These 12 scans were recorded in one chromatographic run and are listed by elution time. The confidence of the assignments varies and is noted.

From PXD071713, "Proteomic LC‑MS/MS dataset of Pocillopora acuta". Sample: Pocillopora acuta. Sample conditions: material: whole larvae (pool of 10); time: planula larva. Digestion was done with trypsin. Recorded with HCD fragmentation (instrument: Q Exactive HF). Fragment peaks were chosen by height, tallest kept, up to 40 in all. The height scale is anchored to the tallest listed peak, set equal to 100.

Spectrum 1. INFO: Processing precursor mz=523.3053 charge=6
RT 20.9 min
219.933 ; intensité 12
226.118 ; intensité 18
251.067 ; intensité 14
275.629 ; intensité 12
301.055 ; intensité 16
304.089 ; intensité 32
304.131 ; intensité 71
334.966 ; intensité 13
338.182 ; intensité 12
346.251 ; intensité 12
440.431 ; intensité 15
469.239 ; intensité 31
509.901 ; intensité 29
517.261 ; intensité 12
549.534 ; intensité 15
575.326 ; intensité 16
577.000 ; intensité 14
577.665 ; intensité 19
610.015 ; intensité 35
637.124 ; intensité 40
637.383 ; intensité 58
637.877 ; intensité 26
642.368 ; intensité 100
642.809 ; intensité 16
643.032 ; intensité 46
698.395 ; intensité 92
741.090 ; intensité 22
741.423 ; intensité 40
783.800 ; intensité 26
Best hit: unidentified

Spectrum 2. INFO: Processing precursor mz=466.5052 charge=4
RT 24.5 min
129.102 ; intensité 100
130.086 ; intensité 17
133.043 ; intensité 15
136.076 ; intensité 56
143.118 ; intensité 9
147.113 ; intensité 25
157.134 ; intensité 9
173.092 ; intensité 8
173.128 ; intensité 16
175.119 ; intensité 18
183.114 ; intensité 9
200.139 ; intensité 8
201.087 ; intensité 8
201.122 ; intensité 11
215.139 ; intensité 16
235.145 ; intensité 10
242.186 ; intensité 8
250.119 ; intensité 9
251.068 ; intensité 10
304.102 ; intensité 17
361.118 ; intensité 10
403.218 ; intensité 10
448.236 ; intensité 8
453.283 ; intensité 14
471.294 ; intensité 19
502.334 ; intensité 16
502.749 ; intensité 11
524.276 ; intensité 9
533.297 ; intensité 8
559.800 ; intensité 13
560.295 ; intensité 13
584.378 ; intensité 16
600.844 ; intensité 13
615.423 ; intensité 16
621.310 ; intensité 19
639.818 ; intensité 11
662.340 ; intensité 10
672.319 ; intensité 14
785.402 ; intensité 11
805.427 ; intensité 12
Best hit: no peptide assigned

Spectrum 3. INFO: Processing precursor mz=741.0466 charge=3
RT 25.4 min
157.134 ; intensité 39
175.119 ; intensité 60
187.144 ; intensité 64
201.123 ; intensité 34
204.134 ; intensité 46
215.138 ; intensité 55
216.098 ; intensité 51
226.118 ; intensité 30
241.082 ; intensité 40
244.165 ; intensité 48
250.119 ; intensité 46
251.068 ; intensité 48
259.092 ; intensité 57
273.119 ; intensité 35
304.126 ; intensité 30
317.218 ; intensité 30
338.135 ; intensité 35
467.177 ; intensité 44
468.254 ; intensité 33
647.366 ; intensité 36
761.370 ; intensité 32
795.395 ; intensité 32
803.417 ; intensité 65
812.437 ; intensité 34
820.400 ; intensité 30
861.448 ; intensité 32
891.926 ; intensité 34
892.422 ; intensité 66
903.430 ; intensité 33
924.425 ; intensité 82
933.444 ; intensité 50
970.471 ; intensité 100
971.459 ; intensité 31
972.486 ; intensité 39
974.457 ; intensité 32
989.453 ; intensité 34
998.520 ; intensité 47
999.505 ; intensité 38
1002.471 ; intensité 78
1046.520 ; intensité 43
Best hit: unassigned

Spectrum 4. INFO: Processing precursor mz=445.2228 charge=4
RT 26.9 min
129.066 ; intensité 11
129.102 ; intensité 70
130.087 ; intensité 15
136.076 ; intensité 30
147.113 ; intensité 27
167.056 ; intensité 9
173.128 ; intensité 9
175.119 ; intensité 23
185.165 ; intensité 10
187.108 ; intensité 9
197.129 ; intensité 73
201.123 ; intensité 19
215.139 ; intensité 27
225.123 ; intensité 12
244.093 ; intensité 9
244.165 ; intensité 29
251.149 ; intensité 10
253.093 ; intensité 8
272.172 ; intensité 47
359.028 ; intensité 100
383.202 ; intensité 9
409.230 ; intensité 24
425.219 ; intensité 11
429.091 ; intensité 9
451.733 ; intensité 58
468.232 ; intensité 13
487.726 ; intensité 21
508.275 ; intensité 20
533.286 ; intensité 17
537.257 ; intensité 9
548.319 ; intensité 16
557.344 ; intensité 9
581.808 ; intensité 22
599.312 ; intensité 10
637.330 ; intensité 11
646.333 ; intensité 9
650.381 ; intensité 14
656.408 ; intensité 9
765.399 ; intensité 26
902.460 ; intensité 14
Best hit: unidentified

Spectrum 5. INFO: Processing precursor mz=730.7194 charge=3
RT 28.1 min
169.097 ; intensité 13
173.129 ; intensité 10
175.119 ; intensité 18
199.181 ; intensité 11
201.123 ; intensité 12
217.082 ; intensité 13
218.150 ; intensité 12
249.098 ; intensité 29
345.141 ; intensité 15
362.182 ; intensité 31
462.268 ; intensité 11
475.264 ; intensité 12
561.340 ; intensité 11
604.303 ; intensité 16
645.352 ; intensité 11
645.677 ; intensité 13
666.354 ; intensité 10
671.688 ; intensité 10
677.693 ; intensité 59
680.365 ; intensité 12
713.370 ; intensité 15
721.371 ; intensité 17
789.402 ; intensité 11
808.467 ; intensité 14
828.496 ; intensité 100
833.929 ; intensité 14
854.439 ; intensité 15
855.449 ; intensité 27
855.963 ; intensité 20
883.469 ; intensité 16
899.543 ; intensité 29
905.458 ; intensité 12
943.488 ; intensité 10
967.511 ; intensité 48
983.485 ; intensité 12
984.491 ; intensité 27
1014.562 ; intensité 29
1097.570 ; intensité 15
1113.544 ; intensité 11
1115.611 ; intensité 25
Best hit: no confident match
Some peaks fit a peptide that may have been co-isolated: TDQTDAPGIVSSLR (2+), giving y1 175.119, b2 217.082, b3 345.141, y4 462.268, y5 561.340, y8 828.496, y10 1014.562, y11 1115.611

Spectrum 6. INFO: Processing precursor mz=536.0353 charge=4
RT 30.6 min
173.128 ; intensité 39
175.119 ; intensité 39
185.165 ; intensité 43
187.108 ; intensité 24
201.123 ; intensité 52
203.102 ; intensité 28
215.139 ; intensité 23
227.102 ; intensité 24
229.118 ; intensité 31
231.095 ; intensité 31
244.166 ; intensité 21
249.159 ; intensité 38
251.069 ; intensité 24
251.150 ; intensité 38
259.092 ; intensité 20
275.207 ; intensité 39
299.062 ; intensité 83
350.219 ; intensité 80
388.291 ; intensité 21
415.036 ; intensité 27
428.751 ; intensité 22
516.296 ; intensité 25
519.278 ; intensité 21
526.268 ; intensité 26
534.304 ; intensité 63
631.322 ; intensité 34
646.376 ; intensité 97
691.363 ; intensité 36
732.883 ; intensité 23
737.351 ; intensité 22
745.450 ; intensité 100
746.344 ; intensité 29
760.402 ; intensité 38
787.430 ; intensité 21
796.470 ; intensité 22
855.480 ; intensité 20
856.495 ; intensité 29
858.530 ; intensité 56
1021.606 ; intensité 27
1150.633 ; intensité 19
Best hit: VLHPSPETEEYLVEEIKK at M+1
Posterior probability: 0.90
Competing matches: none found
Fragment ions:
173.128 ; intensité 39 ?
175.119 ; intensité 39 ?
185.165 ; intensité 43 a2
187.108 ; intensité 24 ?
201.123 ; intensité 52 int VE-CO
203.102 ; intensité 28 int ET-CO
215.139 ; intensité 23 ?
227.102 ; intensité 24 int PE
229.118 ; intensité 31 int VE
231.095 ; intensité 31 int ET
244.166 ; intensité 21 ?
249.159 ; intensité 38 ?
251.069 ; intensité 24 ?
251.150 ; intensité 38 int LH
259.092 ; intensité 20 int EE
275.207 ; intensité 39 y2
299.062 ; intensité 83 ?
350.219 ; intensité 80 b3
388.291 ; intensité 21 y3
415.036 ; intensité 27 ?
428.751 ; intensité 22 ?
516.296 ; intensité 25 b5-H2O
519.278 ; intensité 21 ?
526.268 ; intensité 26 ?
534.304 ; intensité 63 b5
631.322 ; intensité 34 ?
646.376 ; intensité 97 y5
691.363 ; intensité 36 ?
732.883 ; intensité 23 ?
737.351 ; intensité 22 ?
745.450 ; intensité 100 y6
746.344 ; intensité 29 ?
760.402 ; intensité 38 b7
787.430 ; intensité 21 ?
796.470 ; intensité 22 ?
855.480 ; intensité 20 ?
856.495 ; intensité 29 ?
858.530 ; intensité 56 y7
1021.606 ; intensité 27 y8
1150.633 ; intensité 19 y9

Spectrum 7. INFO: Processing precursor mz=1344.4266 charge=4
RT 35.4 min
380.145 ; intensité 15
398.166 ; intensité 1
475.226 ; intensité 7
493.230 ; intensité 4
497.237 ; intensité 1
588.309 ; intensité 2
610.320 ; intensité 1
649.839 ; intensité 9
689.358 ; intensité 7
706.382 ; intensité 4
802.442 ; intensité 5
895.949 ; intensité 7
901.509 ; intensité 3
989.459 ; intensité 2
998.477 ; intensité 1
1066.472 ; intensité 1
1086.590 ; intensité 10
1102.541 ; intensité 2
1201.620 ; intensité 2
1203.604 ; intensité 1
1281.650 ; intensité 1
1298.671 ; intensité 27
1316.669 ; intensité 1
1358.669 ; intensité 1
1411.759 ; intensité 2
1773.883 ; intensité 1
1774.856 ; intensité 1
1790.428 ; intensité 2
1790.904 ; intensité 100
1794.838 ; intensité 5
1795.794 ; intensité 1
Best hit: none found

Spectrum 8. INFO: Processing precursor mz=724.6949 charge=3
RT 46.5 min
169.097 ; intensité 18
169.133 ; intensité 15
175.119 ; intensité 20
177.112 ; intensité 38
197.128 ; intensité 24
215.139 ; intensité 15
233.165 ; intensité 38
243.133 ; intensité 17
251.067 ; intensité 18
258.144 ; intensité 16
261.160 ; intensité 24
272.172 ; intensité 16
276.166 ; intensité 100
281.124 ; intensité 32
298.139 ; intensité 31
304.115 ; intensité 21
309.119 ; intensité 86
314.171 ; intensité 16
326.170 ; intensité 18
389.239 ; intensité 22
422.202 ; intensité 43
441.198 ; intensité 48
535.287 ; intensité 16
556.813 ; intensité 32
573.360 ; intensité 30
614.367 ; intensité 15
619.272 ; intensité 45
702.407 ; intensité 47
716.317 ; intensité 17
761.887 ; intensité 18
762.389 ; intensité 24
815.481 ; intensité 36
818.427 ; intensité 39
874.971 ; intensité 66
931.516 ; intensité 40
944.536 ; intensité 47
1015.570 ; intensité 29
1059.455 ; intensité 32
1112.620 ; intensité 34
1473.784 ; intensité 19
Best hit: unknown
Some peaks fit a peptide that may have been co-isolated: LFENDPVEDPAEIEALIEK (3+), giving b2 261.160, y3 389.239, y5 573.360, b5 619.272, y6 702.407, y8 944.536, y9 1015.570, y10 1112.620

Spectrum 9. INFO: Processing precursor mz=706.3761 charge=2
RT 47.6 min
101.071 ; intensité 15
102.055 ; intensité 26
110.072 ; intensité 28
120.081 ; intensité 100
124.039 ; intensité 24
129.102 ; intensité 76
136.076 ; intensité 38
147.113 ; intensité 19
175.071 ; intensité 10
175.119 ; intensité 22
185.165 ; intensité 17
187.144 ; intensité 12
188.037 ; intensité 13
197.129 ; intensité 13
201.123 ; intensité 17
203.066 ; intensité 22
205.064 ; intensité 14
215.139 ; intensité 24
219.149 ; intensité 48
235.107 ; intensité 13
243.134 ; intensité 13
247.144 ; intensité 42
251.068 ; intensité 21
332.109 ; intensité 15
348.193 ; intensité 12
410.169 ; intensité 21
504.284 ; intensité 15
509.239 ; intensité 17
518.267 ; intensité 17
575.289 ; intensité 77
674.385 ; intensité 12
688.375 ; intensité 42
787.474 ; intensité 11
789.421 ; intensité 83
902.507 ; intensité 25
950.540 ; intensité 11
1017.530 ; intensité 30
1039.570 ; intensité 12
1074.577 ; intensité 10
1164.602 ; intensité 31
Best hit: unknown

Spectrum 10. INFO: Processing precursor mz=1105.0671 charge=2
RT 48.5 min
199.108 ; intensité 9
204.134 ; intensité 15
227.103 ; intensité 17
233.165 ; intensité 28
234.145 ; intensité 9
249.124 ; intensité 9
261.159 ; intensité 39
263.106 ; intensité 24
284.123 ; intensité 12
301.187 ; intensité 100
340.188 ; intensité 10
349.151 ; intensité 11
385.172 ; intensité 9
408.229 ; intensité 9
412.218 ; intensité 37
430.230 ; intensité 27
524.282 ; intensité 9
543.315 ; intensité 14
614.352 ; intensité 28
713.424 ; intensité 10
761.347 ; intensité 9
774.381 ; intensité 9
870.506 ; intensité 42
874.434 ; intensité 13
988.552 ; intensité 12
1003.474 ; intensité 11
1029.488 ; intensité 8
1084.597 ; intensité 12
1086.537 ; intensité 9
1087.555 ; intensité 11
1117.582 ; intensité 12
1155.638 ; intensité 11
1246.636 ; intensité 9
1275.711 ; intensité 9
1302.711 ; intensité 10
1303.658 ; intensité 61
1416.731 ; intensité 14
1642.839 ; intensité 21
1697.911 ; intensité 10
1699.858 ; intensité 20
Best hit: unidentified

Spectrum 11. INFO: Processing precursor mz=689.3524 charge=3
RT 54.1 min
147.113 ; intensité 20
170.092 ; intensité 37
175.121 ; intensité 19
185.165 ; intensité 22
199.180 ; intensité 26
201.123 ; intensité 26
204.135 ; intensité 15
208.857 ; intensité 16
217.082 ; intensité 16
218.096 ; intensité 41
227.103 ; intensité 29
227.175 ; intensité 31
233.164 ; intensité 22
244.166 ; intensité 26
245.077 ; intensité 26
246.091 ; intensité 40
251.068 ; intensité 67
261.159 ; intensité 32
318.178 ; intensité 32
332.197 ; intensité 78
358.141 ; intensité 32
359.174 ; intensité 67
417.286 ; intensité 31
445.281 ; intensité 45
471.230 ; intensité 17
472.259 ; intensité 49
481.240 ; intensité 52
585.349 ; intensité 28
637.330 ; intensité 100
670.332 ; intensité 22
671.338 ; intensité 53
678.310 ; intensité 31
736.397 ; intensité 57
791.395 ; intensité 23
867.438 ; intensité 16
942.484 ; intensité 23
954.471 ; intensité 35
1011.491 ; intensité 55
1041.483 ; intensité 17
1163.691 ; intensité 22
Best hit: NMIILPEMIGSMVGVYNGK
Posterior probability: 0.99
Competing matches: none found
Fragment ions:
147.113 ; intensité 20 y1
170.092 ; intensité 37 ?
175.121 ; intensité 19 ?
185.165 ; intensité 22 ?
199.180 ; intensité 26 int II-CO
201.123 ; intensité 26 ?
204.135 ; intensité 15 y2
208.857 ; intensité 16 ?
217.082 ; intensité 16 ?
218.096 ; intensité 41 a2
227.103 ; intensité 29 int PE
227.175 ; intensité 31 int II
233.164 ; intensité 22 ?
244.166 ; intensité 26 ?
245.077 ; intensité 26 ?
246.091 ; intensité 40 b2
251.068 ; intensité 67 ?
261.159 ; intensité 32 ?
318.178 ; intensité 32 y3
332.197 ; intensité 78 ?
358.141 ; intensité 32 int PEM
359.174 ; intensité 67 b3
417.286 ; intensité 31 ?
445.281 ; intensité 45 ?
471.230 ; intensité 17 int LPEM
472.259 ; intensité 49 b4
481.240 ; intensité 52 y4
585.349 ; intensité 28 b5
637.330 ; intensité 100 y6
670.332 ; intensité 22 ?
671.338 ; intensité 53 ?
678.310 ; intensité 31 ?
736.397 ; intensité 57 y7
791.395 ; intensité 23 ?
867.438 ; intensité 16 y8
942.484 ; intensité 23 b8
954.471 ; intensité 35 y9
1011.491 ; intensité 55 y10
1041.483 ; intensité 17 ?
1163.691 ; intensité 22 ?

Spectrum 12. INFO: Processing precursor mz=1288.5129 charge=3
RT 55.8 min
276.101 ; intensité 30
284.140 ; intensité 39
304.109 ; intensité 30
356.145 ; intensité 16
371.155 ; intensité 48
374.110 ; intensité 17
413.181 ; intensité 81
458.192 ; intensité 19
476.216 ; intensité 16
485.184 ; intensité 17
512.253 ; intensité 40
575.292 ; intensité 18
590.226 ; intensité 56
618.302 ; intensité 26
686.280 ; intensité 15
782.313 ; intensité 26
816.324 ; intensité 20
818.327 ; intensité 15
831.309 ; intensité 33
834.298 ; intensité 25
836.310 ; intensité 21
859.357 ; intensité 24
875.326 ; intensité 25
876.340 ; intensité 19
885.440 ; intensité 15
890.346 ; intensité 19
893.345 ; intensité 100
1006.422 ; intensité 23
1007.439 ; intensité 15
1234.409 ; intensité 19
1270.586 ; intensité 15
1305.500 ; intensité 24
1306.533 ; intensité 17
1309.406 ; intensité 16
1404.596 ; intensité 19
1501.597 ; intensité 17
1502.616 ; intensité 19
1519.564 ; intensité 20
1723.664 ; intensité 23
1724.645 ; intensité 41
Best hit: unassigned